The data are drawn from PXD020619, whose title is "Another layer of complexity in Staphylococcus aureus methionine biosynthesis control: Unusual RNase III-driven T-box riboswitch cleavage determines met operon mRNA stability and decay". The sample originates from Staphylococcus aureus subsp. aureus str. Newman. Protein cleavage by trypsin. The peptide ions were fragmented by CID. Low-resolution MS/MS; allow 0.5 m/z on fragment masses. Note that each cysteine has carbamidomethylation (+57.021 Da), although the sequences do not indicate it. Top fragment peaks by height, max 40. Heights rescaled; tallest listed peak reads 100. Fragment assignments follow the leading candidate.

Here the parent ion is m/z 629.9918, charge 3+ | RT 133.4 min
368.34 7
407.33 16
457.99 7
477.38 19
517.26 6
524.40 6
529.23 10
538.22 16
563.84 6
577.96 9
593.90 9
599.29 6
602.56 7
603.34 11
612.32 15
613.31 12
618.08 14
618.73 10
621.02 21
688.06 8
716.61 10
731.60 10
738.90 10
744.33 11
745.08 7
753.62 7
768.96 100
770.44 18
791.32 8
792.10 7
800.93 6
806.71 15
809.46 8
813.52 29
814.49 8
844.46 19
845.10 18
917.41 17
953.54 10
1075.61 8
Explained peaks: 603.34 -> y5; 716.61 -> y6; 813.52 -> y7; 407.33 -> y7^2; 457.99 -> y8^2; 770.44 -> b6; 917.41 -> b7; 1075.61 -> b9; 538.22 -> b9^2; 744.33 -> b13^2; 800.93 -> b14^2; 953.54 -> y9-18; 477.38 -> y9-18^2; 529.23 -> b9-18^2; 577.96 -> b10-18^2; 814.49 -> y7 M+1
Top candidate: TRYDSFFGTPLDSLLR
Reliability: 99%
Close rivals: -
Molecular formula: C86H130N22O26 | Theoretical neutral mass: 1886.9527 Da | Error: +0.5 ppm | Matched intensity: 38% | Bond coverage: 8 of 15 | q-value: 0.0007 | Source protein: Isochorismatase family protein (NWMN_1856, A0A0H3K9A7) | Measured neutral mass: 1886.954 Da